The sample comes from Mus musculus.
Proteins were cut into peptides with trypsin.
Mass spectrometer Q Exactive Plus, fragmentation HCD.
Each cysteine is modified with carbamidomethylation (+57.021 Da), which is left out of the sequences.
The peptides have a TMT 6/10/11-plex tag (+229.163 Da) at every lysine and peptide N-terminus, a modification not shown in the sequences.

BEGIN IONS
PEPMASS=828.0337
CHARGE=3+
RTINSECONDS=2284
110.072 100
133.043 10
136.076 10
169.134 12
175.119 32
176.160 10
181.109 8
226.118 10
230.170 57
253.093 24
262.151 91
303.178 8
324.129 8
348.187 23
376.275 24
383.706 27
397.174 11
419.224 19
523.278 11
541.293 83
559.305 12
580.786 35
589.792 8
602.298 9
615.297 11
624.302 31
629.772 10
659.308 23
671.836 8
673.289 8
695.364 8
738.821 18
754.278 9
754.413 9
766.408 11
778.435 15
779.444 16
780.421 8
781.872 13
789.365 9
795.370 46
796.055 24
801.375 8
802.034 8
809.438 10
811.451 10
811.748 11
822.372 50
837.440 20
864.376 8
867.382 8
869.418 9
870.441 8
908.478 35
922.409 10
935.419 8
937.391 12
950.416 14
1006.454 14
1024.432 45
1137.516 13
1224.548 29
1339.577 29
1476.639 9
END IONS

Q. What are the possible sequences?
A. {"GNAS[Phospho]PGAAAHDSISDYGPQDSR": 0.99}

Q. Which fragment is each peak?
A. imm. H (110.072), y2 (262.151), b4-H3PO4 (541.293), cleaved tag (230.170), y7 (822.372), p-H3PO4³⁺ (795.370), y9 (1024.432), b11-H3PO4²⁺ (580.786), b9-H3PO4 (908.478), y1 (175.119), b12-H3PO4²⁺ (624.302), y12 (1339.577), y11 (1224.548), internal HD (253.093), y6 (659.308), b8-H3PO4 (837.440), y13²⁺ (738.821), b9 (1006.454), b15-H3PO4²⁺ (781.872), y10 (1137.516), y8 (937.391), b10-H3PO4²⁺ (523.278), b7-H3PO4 (766.408), y18²⁺ (922.409), internal PQ (226.118), b11²⁺ (629.772), imm. Y (136.076), y13 (1476.639), b12²⁺ (673.289), internal AHD (324.129), b6-H3PO4 (695.364), b8 (935.419), b7 (864.376)

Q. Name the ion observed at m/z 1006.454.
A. At m/z 1006.454 the ion is b9, which denotes the first 9 residues (GNASPGAAA), charge 1+.